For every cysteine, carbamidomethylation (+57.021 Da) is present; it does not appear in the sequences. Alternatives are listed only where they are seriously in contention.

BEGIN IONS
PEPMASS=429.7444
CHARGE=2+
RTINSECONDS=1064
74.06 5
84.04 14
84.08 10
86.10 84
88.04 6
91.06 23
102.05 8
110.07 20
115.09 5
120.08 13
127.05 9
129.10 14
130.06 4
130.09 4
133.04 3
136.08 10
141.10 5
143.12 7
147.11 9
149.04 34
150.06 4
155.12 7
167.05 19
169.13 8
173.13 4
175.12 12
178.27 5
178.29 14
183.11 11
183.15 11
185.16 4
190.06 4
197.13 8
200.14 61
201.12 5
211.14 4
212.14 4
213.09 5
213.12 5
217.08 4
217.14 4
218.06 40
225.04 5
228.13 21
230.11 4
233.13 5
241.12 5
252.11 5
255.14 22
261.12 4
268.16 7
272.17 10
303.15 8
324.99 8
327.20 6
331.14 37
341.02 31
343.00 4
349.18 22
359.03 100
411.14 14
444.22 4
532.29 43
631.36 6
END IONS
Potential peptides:
- NLVPYPR: moderate
Ion assignments: imm(L/I) 86.10; imm(Y) 136.08; y1 175.12; a2 200.14; b2 228.13; y2-NH3 255.14; y2 272.17; b3 327.20; y4 532.29; y5 631.36

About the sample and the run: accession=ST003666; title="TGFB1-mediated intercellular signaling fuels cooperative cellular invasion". The sample was obtained from Homo sapiens. Recorded for this sample: material: conditioned medium; strain: leader subpopulation. The digesting enzyme was trypsin. Instrument used: Thermo Orbitrap Fusion Lumos Tribrid. Fragmentation used: HCD.